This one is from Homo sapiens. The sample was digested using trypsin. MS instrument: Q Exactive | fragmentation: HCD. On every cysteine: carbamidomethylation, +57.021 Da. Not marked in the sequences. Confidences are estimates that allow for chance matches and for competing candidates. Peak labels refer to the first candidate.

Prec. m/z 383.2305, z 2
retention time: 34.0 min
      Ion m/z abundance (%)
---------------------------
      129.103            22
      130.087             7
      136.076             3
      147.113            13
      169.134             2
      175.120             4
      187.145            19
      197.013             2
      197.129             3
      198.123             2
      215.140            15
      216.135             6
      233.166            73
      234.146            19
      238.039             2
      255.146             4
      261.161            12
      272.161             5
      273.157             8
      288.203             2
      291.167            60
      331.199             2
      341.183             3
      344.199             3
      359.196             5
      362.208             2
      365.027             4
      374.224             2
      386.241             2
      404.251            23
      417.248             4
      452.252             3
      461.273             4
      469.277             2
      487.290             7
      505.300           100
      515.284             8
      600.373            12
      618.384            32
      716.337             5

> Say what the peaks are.
147.113  y1 +K
234.146  y2 +S
291.167  y3 +G
404.251  y4 +L
505.300  y5 +T
618.384  y6 +L
261.161  b2 +FL
362.208  b3 +T
129.103  y1-H2O
130.087  y1-NH3
216.135  y2-H2O
273.157  y3-H2O
386.241  y4-H2O
487.290  y5-H2O
600.373  y6-H2O
344.199  b3-H2O
233.166  a2
374.224  p-H2O 2+
187.145  internal-LT-CO
197.129  internal-LT-H2O
215.140  internal-LT
272.161  internal-TLG
359.196  internal-TLGS

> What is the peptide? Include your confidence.
FLTLGSK
How sure: very high

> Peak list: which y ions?
y1, y2, y3, y4, y5 and y6.

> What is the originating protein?
Band 4.1-like protein 2 (EPB41L2, O43491), residues 508 to 514; it is shared, with other genes numbering 1.

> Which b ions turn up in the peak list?
b2 and b3.

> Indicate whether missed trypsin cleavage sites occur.
No.